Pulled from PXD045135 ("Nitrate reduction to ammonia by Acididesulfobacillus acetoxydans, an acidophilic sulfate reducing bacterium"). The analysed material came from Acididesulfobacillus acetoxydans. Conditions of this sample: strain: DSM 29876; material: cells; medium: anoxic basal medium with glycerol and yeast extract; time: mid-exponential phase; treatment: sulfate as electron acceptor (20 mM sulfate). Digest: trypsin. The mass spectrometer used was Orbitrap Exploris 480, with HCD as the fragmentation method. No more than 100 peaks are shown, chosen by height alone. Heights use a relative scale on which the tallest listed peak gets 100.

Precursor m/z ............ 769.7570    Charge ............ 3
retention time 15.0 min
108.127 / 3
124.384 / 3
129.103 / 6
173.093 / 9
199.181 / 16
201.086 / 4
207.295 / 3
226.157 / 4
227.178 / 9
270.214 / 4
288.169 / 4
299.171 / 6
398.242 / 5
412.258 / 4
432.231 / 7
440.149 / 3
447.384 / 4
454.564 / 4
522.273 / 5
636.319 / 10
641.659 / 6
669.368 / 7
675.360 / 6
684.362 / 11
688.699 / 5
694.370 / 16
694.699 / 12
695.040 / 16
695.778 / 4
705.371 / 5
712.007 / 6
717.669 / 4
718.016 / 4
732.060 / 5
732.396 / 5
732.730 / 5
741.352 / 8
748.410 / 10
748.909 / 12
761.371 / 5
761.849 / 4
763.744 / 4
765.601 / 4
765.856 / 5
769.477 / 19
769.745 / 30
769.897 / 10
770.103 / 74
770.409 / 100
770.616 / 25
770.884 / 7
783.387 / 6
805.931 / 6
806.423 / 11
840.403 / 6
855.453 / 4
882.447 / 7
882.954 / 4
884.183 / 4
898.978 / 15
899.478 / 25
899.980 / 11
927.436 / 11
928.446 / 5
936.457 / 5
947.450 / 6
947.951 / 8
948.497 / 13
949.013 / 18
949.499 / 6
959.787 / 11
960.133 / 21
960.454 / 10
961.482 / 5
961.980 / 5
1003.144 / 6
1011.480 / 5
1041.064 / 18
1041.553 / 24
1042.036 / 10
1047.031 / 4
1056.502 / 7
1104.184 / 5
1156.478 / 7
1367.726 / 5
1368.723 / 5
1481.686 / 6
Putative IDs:
1. LLGQVSVDKPSSDRPPKAPGMK [90%]
Calculated mass: 2306.2417 Da
Matched intensity: 27%
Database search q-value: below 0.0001
Source protein: Threonylcarbamoyl-AMP synthase (DEACI_0371, A0A8S0WL05)
Residues: 209-230
Species: Acididesulfobacillus acetoxydans
Order not fixed by the main ion series: G3-Q4, P10-A18, P19-K22
Peaks accounted for:
y1-H2O	129.10
a2	199.18
b2	227.18
internal-LGQV	398.24
b4	412.26
y4	432.23
y13-H2O²⁺	675.36
y13²⁺	684.36
y20³⁺	694.37
y20³⁺ isotope	694.70
y20³⁺ 2nd isotope	695.04
y14²⁺	748.41
y14²⁺ isotope	748.91
p-H2O³⁺	763.74
y15²⁺	805.93
y16²⁺	855.45
y17²⁺	898.98
y17²⁺ isotope	899.48
y17²⁺ 2nd isotope	899.98
y18²⁺	948.50
y20²⁺	1041.06
y13	1367.73
y13 isotope	1368.72